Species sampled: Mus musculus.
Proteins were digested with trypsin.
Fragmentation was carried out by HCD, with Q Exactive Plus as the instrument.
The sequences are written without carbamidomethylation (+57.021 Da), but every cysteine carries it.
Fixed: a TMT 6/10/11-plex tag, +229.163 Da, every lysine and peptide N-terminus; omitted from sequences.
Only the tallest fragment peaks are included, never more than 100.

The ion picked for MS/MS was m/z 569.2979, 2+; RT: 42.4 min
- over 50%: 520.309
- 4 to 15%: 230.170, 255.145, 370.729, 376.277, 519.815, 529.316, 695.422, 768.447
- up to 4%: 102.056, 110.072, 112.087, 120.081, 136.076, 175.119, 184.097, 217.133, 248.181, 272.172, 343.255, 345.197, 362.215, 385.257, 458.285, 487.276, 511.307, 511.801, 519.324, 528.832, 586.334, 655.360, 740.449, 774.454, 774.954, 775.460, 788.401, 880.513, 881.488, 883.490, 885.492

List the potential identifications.
1. DIQS[+79.9663]LPR, secure, 99%

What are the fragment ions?
112.087 -> R-NH3 immonium | 175.119 -> y1 | 230.170 -> tag ion | 255.145 -> y2-NH3 | 272.172 -> y2 | 345.197 -> b1 | 385.257 -> y3 | 458.285 -> b2 | 520.309 -> precursor-H3PO4++ | 586.334 -> b3 | 655.360 -> b4-H3PO4 | 695.422 -> y6-H3PO4 | 768.447 -> b5-H3PO4

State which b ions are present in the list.
b1, b2 and b3.

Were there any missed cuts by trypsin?
Zero.